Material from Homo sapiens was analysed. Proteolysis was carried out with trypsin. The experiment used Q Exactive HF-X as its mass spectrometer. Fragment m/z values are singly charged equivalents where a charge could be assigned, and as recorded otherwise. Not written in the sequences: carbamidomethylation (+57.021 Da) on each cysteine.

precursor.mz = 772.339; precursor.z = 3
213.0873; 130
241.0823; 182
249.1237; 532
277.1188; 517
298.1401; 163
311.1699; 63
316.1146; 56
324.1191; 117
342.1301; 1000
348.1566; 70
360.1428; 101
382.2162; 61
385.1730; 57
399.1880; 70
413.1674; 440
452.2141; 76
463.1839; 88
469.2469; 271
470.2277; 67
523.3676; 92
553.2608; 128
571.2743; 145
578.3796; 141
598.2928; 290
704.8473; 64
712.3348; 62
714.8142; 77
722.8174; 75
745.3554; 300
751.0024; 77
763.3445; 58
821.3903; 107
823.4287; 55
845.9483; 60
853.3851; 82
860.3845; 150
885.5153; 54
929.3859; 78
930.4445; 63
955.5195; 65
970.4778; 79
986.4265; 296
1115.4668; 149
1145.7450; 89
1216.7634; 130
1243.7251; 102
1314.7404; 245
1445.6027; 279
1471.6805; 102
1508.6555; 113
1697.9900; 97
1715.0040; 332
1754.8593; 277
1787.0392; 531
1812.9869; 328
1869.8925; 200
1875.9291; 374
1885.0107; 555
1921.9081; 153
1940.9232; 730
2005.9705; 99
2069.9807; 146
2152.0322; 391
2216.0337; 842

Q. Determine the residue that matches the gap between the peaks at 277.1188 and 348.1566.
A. The gap equals 71.0378 and corresponds to alanine (A), which has a residue mass of 71.0371.

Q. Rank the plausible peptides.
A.
- FEADLK(+4)DK(+4)M(ox)EGS(ph)DFESSGGR(+6) (99%)

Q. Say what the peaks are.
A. y4 = 382.2162, y5 = 469.2469, y6 = 598.2928, y7 = 745.3554, y8 = 860.3845, b2 = 277.1188, b3 = 348.1566, b4 = 463.1839, b7 = 823.4287, y5-17 = 452.2141, y10-98 = 986.4265, y11-98 = 1115.4668, y15-98^2+ = 821.3903, y16-98 = 1754.8593, y17-98 = 1869.8925, y18-98 = 1940.9232, y19-98 = 2069.9807, a2 = 249.1237, internal-EAD = 316.1146

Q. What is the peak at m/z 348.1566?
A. m/z 348.1566 is b3: the first 3 residues (FEA), charge 1+.

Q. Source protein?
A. Inhibitor of growth protein 5 (ING5, Q8WYH8), residues 107 to 126.